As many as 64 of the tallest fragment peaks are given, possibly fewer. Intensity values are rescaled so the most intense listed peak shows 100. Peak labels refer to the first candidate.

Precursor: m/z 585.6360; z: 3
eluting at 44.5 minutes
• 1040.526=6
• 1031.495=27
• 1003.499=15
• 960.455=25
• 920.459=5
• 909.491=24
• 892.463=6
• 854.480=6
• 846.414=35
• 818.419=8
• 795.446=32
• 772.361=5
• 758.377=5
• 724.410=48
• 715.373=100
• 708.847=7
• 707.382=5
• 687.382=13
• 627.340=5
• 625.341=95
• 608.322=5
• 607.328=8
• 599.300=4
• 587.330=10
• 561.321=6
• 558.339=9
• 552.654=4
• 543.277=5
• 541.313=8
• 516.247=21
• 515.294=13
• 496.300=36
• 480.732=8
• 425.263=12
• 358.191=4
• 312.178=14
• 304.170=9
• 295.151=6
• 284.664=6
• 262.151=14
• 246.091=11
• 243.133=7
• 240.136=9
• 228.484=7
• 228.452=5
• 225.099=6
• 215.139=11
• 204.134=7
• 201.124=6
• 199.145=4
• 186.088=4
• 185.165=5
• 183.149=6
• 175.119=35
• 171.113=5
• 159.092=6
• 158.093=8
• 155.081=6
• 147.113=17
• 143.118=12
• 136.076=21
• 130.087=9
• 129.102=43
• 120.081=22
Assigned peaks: 175.119 -> y(1); 312.178 -> y(2); 425.263 -> y(3); 496.300 -> y(4); 625.341 -> y(5); 724.410 -> y(6); 795.446 -> y(7); 909.491 -> y(8); 1040.526 -> y(9); 515.294 -> b(5); 715.373 -> b(7); 358.191 -> b(7)^2; 846.414 -> b(8); 960.455 -> b(9); 480.732 -> b(9)^2; 1031.495 -> b(10); 516.247 -> b(10)^2; 158.093 -> y(1)-NH3; 295.151 -> y(2)-NH3; 607.328 -> y(5)-H2O; 608.322 -> y(5)-NH3; 304.170 -> y(5)-H2O^2; 707.382 -> y(6)-NH3; 892.463 -> y(8)-NH3; 284.664 -> b(6)-H2O^2; 687.382 -> a(7); 818.419 -> a(8); 1003.499 -> a(10); 143.118 -> GL-CO internal; 171.113 -> GL internal; 186.088 -> NA internal; 201.124 -> LS internal; 246.091 -> MN internal
Top hit: RGLSTAEMNAVEAIHR [very high]
Mods: none
Molecular formula: C72H123N25O24S
Monoisotopic mass: 1753.8894 Da
Cleavages seen: 10 of 15
Source protein: Suppressor of tumorigenicity 7 protein (ST7, Q9NRC1)
Location: 393-408
Observed mass: 1753.886 Da

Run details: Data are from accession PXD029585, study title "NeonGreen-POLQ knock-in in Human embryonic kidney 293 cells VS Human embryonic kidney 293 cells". The origin of the sample is Homo sapiens. Recorded for this sample: strain: HEK-293T; material: nuclear extract; extract: mNeonGreen-Trap immunoprecipitation. Peptides were generated by digestion with trypsin. The peptide ions were fragmented by HCD; the mass spectrometer was Orbitrap Exploris 480.